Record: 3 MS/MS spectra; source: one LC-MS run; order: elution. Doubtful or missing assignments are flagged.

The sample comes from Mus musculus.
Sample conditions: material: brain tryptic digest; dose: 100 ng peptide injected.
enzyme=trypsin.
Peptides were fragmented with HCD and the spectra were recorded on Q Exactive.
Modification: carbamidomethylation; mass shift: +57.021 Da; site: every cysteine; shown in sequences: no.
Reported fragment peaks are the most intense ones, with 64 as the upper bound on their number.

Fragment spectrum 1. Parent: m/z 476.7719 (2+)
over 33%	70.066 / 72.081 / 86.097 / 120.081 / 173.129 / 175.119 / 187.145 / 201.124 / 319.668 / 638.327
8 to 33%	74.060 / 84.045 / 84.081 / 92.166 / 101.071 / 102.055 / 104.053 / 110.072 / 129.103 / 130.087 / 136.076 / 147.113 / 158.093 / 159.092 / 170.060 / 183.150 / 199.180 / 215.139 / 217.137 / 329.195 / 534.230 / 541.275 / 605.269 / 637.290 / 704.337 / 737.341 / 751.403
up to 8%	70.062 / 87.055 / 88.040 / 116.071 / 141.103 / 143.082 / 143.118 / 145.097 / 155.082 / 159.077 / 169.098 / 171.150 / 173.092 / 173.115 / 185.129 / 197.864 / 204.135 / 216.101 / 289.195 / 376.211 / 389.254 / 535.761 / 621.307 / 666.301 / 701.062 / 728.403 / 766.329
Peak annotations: nothing assigned
Best candidate: none found
Observed mass: 951.529 Da

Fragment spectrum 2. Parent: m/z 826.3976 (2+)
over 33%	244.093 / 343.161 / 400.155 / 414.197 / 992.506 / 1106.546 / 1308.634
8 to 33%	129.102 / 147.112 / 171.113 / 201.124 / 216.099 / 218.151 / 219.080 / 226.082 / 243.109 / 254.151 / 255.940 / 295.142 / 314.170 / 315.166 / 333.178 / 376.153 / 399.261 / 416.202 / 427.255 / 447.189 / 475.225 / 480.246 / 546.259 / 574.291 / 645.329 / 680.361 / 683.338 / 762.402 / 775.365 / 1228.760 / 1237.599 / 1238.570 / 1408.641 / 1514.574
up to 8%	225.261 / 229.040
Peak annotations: nothing assigned
Best candidate: unassigned
Observed mass: 1650.781 Da

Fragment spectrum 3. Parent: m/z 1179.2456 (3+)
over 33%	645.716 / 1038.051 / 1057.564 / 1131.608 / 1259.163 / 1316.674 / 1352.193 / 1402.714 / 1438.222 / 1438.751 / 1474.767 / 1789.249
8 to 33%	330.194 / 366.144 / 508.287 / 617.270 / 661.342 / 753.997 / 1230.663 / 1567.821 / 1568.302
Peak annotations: nothing assigned
Best candidate: no reliable match
Observed mass: 3534.715 Da